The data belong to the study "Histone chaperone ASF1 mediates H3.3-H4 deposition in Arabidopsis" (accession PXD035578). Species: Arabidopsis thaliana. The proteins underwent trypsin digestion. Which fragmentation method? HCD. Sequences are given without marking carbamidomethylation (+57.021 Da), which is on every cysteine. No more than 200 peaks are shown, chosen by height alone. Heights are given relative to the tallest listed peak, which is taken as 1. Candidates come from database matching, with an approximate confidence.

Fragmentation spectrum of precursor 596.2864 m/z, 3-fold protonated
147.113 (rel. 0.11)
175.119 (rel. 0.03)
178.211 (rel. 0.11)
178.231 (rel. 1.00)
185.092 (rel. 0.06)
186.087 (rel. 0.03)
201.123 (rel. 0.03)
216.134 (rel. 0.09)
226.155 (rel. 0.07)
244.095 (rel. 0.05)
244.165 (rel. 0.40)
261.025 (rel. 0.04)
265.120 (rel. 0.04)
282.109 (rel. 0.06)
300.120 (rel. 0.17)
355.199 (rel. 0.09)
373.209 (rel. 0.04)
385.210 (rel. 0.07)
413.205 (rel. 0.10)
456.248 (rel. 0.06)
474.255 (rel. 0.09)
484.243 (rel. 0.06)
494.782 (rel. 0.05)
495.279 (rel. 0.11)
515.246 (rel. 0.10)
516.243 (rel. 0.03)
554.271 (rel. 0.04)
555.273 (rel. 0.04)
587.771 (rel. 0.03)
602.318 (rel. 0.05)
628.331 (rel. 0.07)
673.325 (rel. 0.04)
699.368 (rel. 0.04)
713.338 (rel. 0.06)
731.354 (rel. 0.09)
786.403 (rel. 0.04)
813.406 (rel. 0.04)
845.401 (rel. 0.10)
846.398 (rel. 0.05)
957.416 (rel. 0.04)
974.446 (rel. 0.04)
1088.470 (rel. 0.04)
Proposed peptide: SKPSDLANENEQTEPK (prob. 99%)
PTMs: none; Chemical formula: C73H119N21O31; Precursor mass error: -0.4 ppm; Matched intensity: 55%; Cleavages seen: 12 of 15; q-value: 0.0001; Precursor neutral mass: 1785.837 Da; Order not shown by the fragments: S1-K2, P3-D5
Peak identities: 147.113 y1, 185.092 internal-PS, 186.087 internal-AN, 216.134 b2, 226.155 y2-H2O, 244.095 internal-NE, 244.165 y2, 282.109 internal-PSD-H2O, 300.120 internal-PSD, 355.199 y3-H2O, 373.209 y3, 413.205 internal-PSDL, 456.248 y4-H2O, 474.255 y4, 484.243 internal-PSDLA, 515.246 b5, 602.318 y5, 628.331 b6, 699.368 b7, 713.338 y6-H2O, 731.354 y6, 813.406 b8, 845.401 y7, 846.398 y7 13C, 957.416 y8-NH3, 974.446 y8